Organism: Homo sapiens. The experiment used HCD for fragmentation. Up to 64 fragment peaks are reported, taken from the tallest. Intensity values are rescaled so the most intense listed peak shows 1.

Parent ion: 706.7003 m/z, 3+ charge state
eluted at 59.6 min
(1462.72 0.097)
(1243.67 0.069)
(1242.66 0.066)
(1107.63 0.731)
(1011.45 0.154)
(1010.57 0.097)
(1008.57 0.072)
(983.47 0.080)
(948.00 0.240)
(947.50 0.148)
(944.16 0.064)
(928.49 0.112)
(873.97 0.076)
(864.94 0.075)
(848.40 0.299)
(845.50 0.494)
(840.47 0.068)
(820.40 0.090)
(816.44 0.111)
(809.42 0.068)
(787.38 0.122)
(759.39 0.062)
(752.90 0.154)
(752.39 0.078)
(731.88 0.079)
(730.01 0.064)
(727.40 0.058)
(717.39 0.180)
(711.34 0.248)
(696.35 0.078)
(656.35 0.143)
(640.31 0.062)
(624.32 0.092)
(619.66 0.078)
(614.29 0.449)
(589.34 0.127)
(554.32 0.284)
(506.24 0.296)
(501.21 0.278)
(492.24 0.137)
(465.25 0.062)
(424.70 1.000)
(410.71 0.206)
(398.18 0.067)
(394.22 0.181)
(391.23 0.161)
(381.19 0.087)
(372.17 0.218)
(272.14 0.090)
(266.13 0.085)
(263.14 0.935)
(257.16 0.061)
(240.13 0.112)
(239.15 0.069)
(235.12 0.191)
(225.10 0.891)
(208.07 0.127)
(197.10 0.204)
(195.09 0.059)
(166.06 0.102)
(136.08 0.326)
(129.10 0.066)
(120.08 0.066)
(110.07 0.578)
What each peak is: y_2+ 263.14; y_3+ 391.23; y_5+ 656.35; y_7+ 840.47; y_9+ 1010.57; y_10+ 1107.63; y_10++ 554.32; y_13++ 752.90; y_15++ 873.97; y_16++ 947.50; b_2+ 225.10; b_3+ 372.17; b_4+ 501.21; b_5+ 614.29; b_6+ 711.34; b_7+ 848.40; b_7++ 424.70; b_8++ 506.24; b_12++ 696.35; b_13++ 731.88; b_16++ 928.49; a_2+ 197.10; a_7+ 820.40; int(PH) 235.12; int(HQ) 266.13; int(HQK) 394.22; int(PHY) 398.18; int(AHQK) 465.25; int(PGLLAH) 589.34; Imm-H 110.07; Imm-F 120.08; Imm-Y 136.08; y_16++ 13C 948.00
Best hit: SHFELPHYPGLLAHQKPF (near certain, 99%)
Chemical formula: C102H144N26O24; Precursor error: -2.6 ppm; Cleavages seen: 13 of 17; Source protein: Mucin-7 (MUC7, Q8TAX7); Residues: 41-58; Organism: Homo sapiens; Measured neutral mass: 2117.079 Da